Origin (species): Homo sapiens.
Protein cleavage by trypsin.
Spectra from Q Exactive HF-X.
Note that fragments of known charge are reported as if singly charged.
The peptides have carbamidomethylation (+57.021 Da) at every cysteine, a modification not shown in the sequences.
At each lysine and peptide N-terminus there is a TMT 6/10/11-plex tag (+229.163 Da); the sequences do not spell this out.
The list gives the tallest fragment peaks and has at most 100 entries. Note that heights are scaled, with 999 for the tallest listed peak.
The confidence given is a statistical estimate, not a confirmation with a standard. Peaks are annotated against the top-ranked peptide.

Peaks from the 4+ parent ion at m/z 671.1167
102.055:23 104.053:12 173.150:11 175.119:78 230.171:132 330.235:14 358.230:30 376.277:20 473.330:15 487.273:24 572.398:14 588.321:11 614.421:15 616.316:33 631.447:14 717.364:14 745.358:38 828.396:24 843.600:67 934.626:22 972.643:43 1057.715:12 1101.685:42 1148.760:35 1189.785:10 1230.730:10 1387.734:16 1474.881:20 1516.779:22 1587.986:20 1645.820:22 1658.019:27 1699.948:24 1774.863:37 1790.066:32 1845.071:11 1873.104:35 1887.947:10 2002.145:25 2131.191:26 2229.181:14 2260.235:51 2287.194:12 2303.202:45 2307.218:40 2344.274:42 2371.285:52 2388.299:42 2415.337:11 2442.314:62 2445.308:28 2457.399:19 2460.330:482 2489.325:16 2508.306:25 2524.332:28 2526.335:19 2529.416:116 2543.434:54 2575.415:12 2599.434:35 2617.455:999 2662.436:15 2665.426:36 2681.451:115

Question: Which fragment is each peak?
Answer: 175.119 y1 | 631.447 y3 | 843.600 y5 | 972.643 y6 | 1101.685 y7 | 1230.730 y8 | 1587.986 y9 | 1790.066 y11 | 358.230 b1 | 487.273 b2 | 616.316 b3 | 745.358 b4 | 614.421 y3-17 | 1873.104 y12-64 | 2002.145 y13-64 | 2131.191 y14-64 | 2260.235 y15-64 | 2307.218 y15-17 | 828.396 b5-64 | 1387.734 b8-64 | 717.364 b8-18(2+) | 1516.779 b9-64 | 1645.820 b10-64 | 1774.863 b11-64 | 1887.947 b12-64 | 2344.274 b14-64 | 2489.325 b15-18 | 330.235 a1 | 588.321 a3 | 2681.451 precursor | 102.055 immonium E | 104.053 immonium M | 230.171 cleaved tag

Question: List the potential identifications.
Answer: {"QEEEM(+15.99)MAKEEELVKVR": "90%", "QEEEMM(+15.99)AKEEELVKVR": "10%"}
The site of the modification is ambiguous.